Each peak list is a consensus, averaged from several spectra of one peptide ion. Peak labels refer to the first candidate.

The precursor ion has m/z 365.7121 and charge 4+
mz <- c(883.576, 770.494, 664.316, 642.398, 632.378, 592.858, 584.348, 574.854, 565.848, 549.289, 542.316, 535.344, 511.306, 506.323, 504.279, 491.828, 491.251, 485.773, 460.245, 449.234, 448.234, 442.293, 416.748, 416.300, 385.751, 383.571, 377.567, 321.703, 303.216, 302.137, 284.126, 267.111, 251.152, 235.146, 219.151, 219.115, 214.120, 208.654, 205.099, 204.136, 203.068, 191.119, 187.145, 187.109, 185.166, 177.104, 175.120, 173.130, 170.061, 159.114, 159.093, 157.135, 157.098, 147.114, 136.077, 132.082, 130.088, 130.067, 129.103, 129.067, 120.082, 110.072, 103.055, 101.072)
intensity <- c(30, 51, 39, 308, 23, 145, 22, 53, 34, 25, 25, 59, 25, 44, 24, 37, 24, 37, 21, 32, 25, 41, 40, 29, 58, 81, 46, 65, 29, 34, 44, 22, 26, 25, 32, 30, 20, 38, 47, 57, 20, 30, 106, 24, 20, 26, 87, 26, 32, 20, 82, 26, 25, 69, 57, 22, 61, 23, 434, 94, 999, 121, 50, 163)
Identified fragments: 101.072 = int GA-CO, 120.082 = immonium F, 129.067 = int GA, 159.114 = int SV-CO, 175.120 = y1, 177.104 = a2, 187.109 = int SV, 203.068 = int N[+0.9840]S, 205.099 = b2, 208.654 = y3++, 284.126 = int N[+0.9840]SV-H2O, 302.137 = int N[+0.9840]SV, 303.216 = y2, 321.703 = y5++, 385.751 = y6++, 416.300 = y3, 442.293 = y7++, 491.828 = y8++, 535.344 = y9++, 584.348 = y10-NH3++, 592.858 = y10++, 642.398 = y5, 770.494 = y6, 883.576 = y7
Ranking:
  FGAN[+0.9840]SVLKPEIKR (confidence 0.99)
Formula: C66H110N18O19; Explained intensity: 55%; Bond coverage: 10 of 12

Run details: Organism of origin: Escherichia coli. Fragment ions were generated by HCD.